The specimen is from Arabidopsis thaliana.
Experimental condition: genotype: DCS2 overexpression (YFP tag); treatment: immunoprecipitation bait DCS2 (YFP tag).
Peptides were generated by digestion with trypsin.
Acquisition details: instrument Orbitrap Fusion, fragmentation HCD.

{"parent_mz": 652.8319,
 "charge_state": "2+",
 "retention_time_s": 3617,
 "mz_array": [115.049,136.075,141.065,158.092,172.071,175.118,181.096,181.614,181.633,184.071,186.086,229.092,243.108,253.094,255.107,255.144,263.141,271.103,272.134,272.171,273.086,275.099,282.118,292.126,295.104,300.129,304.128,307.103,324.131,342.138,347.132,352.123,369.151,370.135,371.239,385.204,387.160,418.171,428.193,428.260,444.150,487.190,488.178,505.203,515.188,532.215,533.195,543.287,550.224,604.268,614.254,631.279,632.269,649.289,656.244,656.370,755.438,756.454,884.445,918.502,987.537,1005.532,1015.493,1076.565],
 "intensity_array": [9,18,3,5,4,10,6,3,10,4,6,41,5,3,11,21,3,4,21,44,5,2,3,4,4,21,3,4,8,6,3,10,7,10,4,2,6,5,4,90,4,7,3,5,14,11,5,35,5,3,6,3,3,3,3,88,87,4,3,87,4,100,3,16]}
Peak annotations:
m/z 175.118: y1
m/z 272.171: y2
m/z 371.239: y3
m/z 428.260: y4
m/z 543.287: y5
m/z 656.370: y6
m/z 755.438: y7
m/z 918.502: y8
m/z 1005.532: y9
m/z 1076.565: y10
m/z 115.049: b2
m/z 229.092: b3
m/z 300.129: b4
m/z 387.160: b5
m/z 550.224: b6
m/z 649.289: b7
m/z 158.092: y1-17
m/z 255.144: y2-17
m/z 282.118: b4-18
m/z 369.151: b5-18
m/z 370.135: b5-17
m/z 532.215: b6-18
m/z 533.195: b6-17
m/z 631.279: b7-18
m/z 632.269: b7-17
m/z 272.134: a4
m/z 172.071: int(GN)
m/z 186.086: int(NA)
m/z 243.108: int(GNA)
m/z 385.204: int(VLDG)
m/z 136.075: Y immonium
Candidates, best first:
- GGNASYVLDGVPR, almost certain
Mods: none
Chemical formula: C56H89N17O19
Error: -2.2 ppm
Matched intensity: 83%
Bonds covered: 11 of 12
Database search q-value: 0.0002
Neutral mass: 1303.649 Da
Cleavage: one end was not made by the enzyme
Order not shown by the fragments: none